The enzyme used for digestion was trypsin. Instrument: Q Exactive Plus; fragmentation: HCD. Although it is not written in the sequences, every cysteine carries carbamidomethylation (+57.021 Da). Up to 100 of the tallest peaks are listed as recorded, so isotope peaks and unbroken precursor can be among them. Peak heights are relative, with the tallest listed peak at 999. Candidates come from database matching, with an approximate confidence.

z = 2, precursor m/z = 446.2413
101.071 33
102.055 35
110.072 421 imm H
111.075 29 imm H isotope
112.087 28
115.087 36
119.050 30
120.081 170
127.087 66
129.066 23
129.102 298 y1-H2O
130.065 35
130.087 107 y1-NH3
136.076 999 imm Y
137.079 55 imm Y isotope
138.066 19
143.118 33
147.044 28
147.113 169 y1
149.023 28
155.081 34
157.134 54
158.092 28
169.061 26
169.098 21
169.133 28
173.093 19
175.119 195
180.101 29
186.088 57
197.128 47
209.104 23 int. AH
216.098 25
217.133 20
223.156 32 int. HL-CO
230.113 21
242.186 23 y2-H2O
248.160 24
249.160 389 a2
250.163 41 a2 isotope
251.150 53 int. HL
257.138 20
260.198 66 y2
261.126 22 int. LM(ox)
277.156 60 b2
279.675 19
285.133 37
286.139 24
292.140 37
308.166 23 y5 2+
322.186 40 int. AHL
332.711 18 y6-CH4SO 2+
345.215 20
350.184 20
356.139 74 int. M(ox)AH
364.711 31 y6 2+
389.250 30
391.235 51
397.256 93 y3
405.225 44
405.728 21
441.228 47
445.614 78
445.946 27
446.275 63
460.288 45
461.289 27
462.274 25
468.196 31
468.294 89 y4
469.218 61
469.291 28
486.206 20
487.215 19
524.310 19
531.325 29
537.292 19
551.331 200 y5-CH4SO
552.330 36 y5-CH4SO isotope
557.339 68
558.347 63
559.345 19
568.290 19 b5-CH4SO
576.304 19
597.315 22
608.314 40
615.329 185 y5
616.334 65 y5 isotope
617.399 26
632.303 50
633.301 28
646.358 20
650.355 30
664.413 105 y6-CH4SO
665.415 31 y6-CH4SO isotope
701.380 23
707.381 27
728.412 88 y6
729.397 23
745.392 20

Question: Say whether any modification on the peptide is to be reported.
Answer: Yes, this peptide carries oxidation on M3.

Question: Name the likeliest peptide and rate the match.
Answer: YLM(ox)AHLK
Confidence: 0.99
Likely interfering peptide: HFNSM(ox)SGPATLR, charge 3, m/z 445.21; its peaks: y1 at 175.119; b2 at 285.133; y3 at 389.250; y4 at 460.288; b4 at 486.206; y5 at 557.339